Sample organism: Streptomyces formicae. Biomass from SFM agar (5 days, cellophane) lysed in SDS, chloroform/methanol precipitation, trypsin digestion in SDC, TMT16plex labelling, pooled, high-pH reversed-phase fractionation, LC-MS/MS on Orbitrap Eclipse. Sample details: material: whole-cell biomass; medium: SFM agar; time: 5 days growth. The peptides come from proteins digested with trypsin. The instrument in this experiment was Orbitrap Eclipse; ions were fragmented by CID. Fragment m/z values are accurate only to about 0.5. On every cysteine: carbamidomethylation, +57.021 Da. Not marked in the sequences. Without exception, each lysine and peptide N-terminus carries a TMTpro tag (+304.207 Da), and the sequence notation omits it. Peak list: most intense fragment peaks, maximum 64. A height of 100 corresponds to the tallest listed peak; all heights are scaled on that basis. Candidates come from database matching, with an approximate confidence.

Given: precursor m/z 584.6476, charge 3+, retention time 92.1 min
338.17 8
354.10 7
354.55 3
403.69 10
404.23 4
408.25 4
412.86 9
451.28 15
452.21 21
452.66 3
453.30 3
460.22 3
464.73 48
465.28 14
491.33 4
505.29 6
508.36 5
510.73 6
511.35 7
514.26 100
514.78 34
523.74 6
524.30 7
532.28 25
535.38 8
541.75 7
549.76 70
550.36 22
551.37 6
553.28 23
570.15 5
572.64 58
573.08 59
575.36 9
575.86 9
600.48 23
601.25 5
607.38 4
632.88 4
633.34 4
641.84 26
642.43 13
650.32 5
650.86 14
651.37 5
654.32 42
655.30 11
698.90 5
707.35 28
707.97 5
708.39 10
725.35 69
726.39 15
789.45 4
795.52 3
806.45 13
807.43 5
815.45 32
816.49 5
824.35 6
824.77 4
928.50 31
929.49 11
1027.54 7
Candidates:
#1 FFTDLVATTNYR: very high, 99%
Molecular formula: C75[13C]7H123N17[15N]2O23
Error: -0.3 ppm
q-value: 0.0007
Species: Streptomyces formicae
Precursor neutral mass: 1750.921 Da
Identified fragments:
338.17 8 (y2)
354.10 7 (none)
354.55 3 (none)
403.69 10 (y7-H2O 2+)
404.23 4 (none)
408.25 4 (none)
412.86 9 (y7 2+)
451.28 15 (none)
452.21 21 (y3)
452.66 3 (none)
453.30 3 (none)
460.22 3 (none)
464.73 48 (b5 2+)
465.28 14 (none)
491.33 4 (none)
505.29 6 (b6-H2O 2+)
508.36 5 (none)
510.73 6 (none)
511.35 7 (none)
514.26 100 (b6 2+)
514.78 34 (none)
523.74 6 (none)
524.30 7 (none)
532.28 25 (none)
535.38 8 (none)
541.75 7 (none)
549.76 70 (b7 2+)
550.36 22 (none)
551.37 6 (none)
553.28 23 (y4)
570.15 5 (none)
572.64 58 (none)
573.08 59 (none)
575.36 9 (none)
575.86 9 (none)
600.48 23 (b8 2+)
601.25 5 (none)
607.38 4 (none)
632.88 4 (none)
633.34 4 (none)
641.84 26 (b9-H2O 2+ or y11-H2O 2+)
642.43 13 (none)
650.32 5 (none)
650.86 14 (y11 2+ or b9 2+)
651.37 5 (none)
654.32 42 (y5)
655.30 11 (y5 iso1)
698.90 5 (b10-H2O 2+)
707.35 28 (none)
707.97 5 (b10 2+)
708.39 10 (none)
725.35 69 (y6)
726.39 15 (y6 iso1)
789.45 4 (b11 2+)
795.52 3 (none)
806.45 13 (y7-H2O)
807.43 5 (none)
815.45 32 (b4)
816.49 5 (b4 iso1)
824.35 6 (y7)
824.77 4 (none)
928.50 31 (b5)
929.49 11 (b5 iso1)
1027.54 7 (b6)